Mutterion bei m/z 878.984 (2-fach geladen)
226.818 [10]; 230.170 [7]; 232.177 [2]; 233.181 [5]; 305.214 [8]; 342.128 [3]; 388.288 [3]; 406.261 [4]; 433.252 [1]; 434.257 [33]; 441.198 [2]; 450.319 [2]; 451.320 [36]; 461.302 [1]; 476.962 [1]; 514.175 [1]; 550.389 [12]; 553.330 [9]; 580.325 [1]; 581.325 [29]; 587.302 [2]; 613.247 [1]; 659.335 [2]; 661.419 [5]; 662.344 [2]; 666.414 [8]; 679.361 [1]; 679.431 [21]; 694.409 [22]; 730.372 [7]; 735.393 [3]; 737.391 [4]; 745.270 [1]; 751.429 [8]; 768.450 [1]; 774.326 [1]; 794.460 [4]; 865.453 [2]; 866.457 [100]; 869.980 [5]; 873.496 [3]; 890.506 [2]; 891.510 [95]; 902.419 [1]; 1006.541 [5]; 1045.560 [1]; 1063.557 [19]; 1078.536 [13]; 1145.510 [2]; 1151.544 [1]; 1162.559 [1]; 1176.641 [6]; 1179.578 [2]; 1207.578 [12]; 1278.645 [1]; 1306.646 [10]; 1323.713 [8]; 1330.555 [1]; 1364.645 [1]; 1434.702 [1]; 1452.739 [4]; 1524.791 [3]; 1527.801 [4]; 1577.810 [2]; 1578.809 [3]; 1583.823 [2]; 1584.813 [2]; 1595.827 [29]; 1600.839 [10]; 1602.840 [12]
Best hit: [+304.2071]-EFIGDPDEVK[+304.2071]
Posterior probability: 0.99
Modified residues: a TMTpro tag on the N-terminus and a TMTpro tag on K10; Formula: C67[13C]14H127N13[15N]4O25; Calculated mass: 1755.9540 Da; Matched intensity: 77%; Bond coverage: 9 of 9; Protein match: 2,3-bisphosphoglycerate-dependent phosphoglycerate mutase (gpmA, Q6MJP3); Position in protein: 226-235; Species: Bdellovibrio bacteriovorus; Neutral mass: 1755.953 Da; Order taken from the database: none
Marked peaks: tag ion (305.214) | PDE internal (342.128) | a1 (406.261) | b1 (434.257) | PDEV internal (441.198) | y1 (451.320) | y2 (550.389) | a2 (553.330) | b2 (581.325) | y3-H2O (661.419) | a3 (666.414) | y3 (679.431) | b3 (694.409) | b4 (751.429) | y4 (794.460) | b5 (866.457) | precursor-H2O++ (869.980) | y5-H2O (873.496) | y5 (891.510) | y6 (1006.541) | y7 (1063.557) | b7 (1078.536) | y8 (1176.641) | a8 (1179.578) | b8 (1207.578) | a9 (1278.645) | b9 (1306.646) | y9 (1323.713)

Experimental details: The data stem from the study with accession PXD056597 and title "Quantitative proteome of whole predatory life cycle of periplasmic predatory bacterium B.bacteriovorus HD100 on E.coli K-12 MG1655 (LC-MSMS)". Sampled organism(s): Bdellovibrio bacteriovorus HD100. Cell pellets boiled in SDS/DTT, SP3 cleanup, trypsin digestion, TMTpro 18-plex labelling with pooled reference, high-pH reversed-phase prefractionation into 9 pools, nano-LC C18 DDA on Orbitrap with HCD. Recorded for this sample: strain: HD100 and K-12 MG1655; material: cell pellet; genotype: wild type; medium: Ca/HEPES buffer. The proteins underwent trypsin digestion. Source instrument: Orbitrap Fusion Lumos.